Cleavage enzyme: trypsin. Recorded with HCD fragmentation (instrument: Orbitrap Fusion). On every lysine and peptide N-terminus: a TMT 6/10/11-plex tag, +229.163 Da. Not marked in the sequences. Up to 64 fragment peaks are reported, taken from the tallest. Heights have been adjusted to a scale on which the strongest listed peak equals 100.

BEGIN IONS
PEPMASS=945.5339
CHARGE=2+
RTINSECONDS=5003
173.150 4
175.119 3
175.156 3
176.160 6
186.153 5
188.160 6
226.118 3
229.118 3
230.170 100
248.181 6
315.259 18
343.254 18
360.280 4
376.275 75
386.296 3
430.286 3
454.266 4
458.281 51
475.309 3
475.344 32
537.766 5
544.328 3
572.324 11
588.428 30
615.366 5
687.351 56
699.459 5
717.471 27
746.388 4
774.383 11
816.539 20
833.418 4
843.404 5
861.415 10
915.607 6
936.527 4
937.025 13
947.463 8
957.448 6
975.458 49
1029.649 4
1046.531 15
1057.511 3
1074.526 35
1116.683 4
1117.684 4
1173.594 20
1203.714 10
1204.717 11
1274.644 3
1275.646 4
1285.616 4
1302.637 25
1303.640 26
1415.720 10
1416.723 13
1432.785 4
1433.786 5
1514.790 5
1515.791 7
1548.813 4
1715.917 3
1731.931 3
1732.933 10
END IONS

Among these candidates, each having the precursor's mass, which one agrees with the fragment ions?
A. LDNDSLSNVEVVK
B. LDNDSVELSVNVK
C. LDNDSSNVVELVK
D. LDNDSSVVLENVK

LDNDSSNVVELVK, listed as C. b and y ions matched in the spectrum: 12 for A, 12 for B, 22 for C and 14 for D.

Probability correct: 99%
Ion assignments:
376.275  y1
475.344  y2
588.428  y3
717.471  y4
816.539  y5
915.607  y6
1029.649  y7
1116.683  y8
1203.714  y9
1432.785  y11
343.254  b1
458.281  b2
572.324  b3
687.351  b4
774.383  b5
861.415  b6
975.458  b7
1074.526  b8
1173.594  b9
1302.637  b10
1415.720  b11
1514.790  b12
699.459  y4-18
843.404  b6-18
957.448  b7-18
1285.616  b10-17
315.259  a1
430.286  a2
544.328  a3
746.388  a5
833.418  a6
947.463  a7
1046.531  a8
1274.644  a10
936.527  parent-18(2+)
937.025  parent-17(2+)
229.118  int(VE)
230.170  intact tag
1117.684  y8 isotope
1204.717  y9 isotope
1275.646  a10 isotope
1303.640  b10 isotope
1416.723  b11 isotope
1433.786  y11 isotope
1515.791  b12 isotope